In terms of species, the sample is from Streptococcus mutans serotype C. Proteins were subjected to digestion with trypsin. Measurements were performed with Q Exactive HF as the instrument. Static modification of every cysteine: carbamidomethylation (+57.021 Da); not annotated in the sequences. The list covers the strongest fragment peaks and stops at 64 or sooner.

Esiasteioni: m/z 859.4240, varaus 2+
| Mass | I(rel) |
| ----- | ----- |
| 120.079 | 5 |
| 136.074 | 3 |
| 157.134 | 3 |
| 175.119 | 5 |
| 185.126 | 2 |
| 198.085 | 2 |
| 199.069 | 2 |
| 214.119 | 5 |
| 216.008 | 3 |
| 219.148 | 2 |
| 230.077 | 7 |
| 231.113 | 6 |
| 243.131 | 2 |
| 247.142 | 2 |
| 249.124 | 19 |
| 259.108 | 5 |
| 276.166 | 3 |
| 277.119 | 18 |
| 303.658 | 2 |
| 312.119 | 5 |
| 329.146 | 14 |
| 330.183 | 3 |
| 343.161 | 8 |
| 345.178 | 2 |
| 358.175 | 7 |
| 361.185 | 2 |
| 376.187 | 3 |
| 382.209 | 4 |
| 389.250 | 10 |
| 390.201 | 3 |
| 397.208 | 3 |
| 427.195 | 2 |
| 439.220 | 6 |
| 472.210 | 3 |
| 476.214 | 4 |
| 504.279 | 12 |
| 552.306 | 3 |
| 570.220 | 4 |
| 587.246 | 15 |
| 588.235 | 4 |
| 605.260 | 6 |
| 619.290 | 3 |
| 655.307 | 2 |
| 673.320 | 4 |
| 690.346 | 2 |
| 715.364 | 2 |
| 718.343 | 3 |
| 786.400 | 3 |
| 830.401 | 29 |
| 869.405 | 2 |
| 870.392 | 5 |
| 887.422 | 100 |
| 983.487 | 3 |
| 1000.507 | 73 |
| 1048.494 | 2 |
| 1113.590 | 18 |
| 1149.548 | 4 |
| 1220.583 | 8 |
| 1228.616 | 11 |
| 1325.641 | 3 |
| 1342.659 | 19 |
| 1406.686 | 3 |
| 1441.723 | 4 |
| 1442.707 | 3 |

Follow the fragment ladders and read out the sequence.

Precursor m/z = 859.4240, charge = 2+, neutral mass = 1716.833 Da.

y-ion ladder, read starting at the C-terminus, from H2O plus a proton (19.018):
y1 175.119: +156.101 = R
y2 276.166: +101.047 = T
y3 389.250: +113.084 = L/I
y4 504.279: +115.029 = D
y? 830.401: +326.122 = a mass that would fit Y + Y
y? 887.422: +57.021 = G
y? 1000.507: +113.085 = L/I
y? 1113.590: +113.083 = L/I
y? 1228.616: +115.026 = D
y? 1342.659: +114.043 = N
y? 1441.723: +99.064 = V
The whole peptide (MH+) lies 276.12 above the last y ion, matching a gap that could be E + F

b series, read from the N-terminus, starting from a proton (1.007):
b2 277.119: +276.112 = a gap that could be E + F
b3 376.187: +99.068 = V
b5 605.260: +229.073 = a gap that could be D + N
b6 718.343: +113.083 = L/I

Putting the steps together: <gap 276.112>VNDLLG<gap 326.122>DLTR. This is not a full sequence. L = Leu or Ile.

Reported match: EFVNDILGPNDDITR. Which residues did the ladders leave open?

EF weighs 276.111, for the gap of 276.112.
PND weighs 326.123, for the gap of 326.122.
Total: 1716.832 Da calculated, 1716.833 Da from the precursor.

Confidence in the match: 99%
Ions assigned:
175.119  y1
276.166  y2
389.250  y3
504.279  y4
830.401  y7
887.422  y8
1000.507  y9
1113.590  y10
1228.616  y11
1342.659  y12
1441.723  y13
277.119  b2
376.187  b3
605.260  b5
718.343  b6
869.405  y8-H2O
870.392  y8-NH3
983.487  y9-NH3
1325.641  y12-NH3
259.108  b2-H2O
358.175  b3-H2O
587.246  b5-H2O
588.235  b5-NH3
249.124  a2
690.346  a6
214.119  VN internal
230.077  ND internal
329.146  VND internal
343.161  NDI internal
361.185  FVN internal
382.209  LGPN internal
476.214  FVND internal
120.079  F immonium
Further peaks fit a co-eluting peptide: ALQSVATFDAYIYEK [z=2] - y3 439.220, y4 552.306, y5 715.364, y6 786.400, y8 1048.494, y9 1149.548, y10 1220.583, y12 1406.686